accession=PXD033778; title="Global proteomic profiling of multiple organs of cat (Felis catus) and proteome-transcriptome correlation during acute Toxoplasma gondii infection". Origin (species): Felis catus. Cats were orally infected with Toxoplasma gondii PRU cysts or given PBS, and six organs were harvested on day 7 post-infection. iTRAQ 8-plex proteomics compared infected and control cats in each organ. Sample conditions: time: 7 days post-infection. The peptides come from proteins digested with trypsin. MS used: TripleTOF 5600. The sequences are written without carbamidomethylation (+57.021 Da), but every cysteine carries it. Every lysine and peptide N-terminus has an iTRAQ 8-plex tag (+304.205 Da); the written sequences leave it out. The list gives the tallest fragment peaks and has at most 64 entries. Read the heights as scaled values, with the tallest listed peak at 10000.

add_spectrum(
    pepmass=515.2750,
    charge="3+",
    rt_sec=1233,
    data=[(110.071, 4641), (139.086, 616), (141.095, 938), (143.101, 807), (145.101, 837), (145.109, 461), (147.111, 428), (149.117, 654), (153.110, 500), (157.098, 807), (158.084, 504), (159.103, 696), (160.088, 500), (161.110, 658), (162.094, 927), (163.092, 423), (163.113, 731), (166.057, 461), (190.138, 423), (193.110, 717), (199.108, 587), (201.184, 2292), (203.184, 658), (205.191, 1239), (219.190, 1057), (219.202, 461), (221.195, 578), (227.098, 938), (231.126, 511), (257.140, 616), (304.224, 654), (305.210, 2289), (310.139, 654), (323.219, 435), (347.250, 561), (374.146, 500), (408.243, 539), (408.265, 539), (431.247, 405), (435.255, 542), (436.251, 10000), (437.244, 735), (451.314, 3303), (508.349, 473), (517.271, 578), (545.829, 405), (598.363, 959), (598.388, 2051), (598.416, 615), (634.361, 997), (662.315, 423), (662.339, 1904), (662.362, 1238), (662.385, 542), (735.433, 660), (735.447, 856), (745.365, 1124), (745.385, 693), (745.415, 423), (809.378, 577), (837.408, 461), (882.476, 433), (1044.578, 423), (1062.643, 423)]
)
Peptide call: MPEM[Oxidation]HFK
Match confidence: 98%
Elemental formula: C55[13C]14H110N16[15N]2O17S2 | Intensity explained: 46% | Protein: AHNAK nucleoprotein (AHNAK, A0ABI8ARF9) | Species: Felis catus | Observed mass: 1542.803 Da | Order not shown by the fragments: P2-E3
Annotation:
- 110.071: imm(H)
- 305.210: tag ion
- 408.265: a1
- 436.251: b1
- 451.314: y1
- 598.388: y2
- 634.361: a3
- 662.339: b3
- 735.447: y3
- 745.385: b4-CH4SO
- 809.378: b4
- 882.476: y4
- 1044.578: y6-CH4SO